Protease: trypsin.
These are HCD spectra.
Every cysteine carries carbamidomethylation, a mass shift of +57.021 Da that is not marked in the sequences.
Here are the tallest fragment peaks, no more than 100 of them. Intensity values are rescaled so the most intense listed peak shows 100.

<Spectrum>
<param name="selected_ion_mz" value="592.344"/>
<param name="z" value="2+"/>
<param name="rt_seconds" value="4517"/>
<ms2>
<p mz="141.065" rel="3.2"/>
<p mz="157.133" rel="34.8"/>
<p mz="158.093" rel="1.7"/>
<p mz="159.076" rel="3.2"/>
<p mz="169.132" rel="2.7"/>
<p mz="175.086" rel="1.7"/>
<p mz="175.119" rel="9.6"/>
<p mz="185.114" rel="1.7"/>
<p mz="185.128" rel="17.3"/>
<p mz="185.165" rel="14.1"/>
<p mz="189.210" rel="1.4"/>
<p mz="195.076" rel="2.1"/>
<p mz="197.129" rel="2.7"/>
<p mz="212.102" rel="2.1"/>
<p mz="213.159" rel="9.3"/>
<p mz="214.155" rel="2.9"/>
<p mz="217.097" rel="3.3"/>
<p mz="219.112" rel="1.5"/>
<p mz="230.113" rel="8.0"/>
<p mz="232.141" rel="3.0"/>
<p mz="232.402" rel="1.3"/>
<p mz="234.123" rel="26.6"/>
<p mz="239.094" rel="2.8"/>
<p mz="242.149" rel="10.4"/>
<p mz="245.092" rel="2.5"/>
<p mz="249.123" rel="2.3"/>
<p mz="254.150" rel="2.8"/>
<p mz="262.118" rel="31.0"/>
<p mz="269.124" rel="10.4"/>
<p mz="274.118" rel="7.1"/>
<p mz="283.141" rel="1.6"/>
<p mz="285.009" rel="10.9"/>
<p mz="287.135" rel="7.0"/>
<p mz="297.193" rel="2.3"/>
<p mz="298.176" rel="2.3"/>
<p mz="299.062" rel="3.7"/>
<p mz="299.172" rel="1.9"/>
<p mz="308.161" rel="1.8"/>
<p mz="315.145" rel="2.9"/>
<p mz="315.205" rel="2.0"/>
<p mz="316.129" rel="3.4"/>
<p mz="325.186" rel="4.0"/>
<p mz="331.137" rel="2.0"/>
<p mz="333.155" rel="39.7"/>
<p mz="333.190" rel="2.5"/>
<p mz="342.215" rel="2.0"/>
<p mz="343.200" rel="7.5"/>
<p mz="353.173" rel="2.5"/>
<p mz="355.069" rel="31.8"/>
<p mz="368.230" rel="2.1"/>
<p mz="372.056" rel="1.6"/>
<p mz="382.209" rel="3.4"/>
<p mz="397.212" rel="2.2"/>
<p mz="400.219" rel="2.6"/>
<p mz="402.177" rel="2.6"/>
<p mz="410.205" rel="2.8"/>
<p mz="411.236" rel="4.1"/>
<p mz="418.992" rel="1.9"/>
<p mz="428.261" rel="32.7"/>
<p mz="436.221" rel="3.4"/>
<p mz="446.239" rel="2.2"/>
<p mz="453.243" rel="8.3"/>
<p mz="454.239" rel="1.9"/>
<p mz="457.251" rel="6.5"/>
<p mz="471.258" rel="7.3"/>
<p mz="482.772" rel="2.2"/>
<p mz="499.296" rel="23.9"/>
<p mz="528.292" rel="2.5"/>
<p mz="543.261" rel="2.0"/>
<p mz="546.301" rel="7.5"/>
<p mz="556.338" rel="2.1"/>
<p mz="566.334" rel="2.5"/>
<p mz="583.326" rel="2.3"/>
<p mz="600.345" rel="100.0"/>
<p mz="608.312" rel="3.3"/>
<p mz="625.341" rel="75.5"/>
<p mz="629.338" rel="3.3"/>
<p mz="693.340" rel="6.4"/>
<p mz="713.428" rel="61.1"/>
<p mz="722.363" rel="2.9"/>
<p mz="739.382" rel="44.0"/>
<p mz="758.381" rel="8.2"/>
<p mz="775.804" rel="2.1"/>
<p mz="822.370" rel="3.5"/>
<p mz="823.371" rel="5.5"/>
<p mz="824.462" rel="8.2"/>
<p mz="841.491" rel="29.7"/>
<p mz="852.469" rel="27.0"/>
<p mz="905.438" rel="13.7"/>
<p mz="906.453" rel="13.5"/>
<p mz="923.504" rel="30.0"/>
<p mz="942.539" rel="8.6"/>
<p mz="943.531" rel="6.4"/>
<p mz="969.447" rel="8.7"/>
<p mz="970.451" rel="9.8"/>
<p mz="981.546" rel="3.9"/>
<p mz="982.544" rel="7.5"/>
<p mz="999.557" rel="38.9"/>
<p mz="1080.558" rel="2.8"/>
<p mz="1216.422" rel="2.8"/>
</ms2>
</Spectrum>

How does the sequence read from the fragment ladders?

The precursor ion at m/z 592.344 carries charge 2+, so its neutral mass is 1182.673 Da.

The y series goes from the C-terminus, and its starting value is water plus a proton (19.018):
y1 175.119: +156.101 = R
y2 232.141: +57.022 = G
y4 428.261: +196.120 = a gap that could be P + V
y5 499.296: +71.035 = A
y6 600.345: +101.049 = T
y7 713.428: +113.083 = L/I
y8 841.491: +128.063 = Q
y9 942.539: +101.048 = T
y10 999.557: +57.018 = G
From the final y ion to the whole peptide (MH+): 184.12 = a gap that could be A + L/I

b-ion series, N-terminus onward, starting at 1.007 (a proton):
b2 185.128: +184.121 = a gap that could be A + L/I
b3 242.149: +57.021 = G
b4 343.200: +101.051 = T
b5 471.258: +128.058 = Q

Partial sequence: <184.121>GTQLTA<196.120>GR. Mass does not tell L from I, so L stands for either.

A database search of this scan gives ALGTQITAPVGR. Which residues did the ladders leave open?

Gap 184.121 -> AL (184.121)
Gap 196.120 -> PV (196.121)
The peptide's calculated mass is 1182.672 Da.

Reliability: 99%
Assignments: 141.065 internal GT-H2O, 157.133 a2+, 158.093 y1-NH3+, 159.076 internal GT, 169.132 internal PV-CO, 175.119 y1+, 185.128 b2+, 197.129 internal PV, 212.102 internal TQ-H2O, 214.155 a3+, 230.113 internal TQ, 232.141 y2+, 242.149 b3+, 254.150 internal PVG, 269.124 internal GTQ-H2O, 287.135 internal GTQ, 315.205 a4+, 325.186 b4-H2O+, 343.200 b4+, 400.219 internal LGTQ, 411.236 y4-NH3+, 428.261 y4+, 453.243 b5-H2O+, 471.258 b5+, 499.296 y5+, 566.334 b6-H2O+, 600.345 y6+, 713.428 y7+, 824.462 y8-NH3+, 841.491 y8+, 942.539 y9+, 981.546 y10-H2O+, 999.557 y10+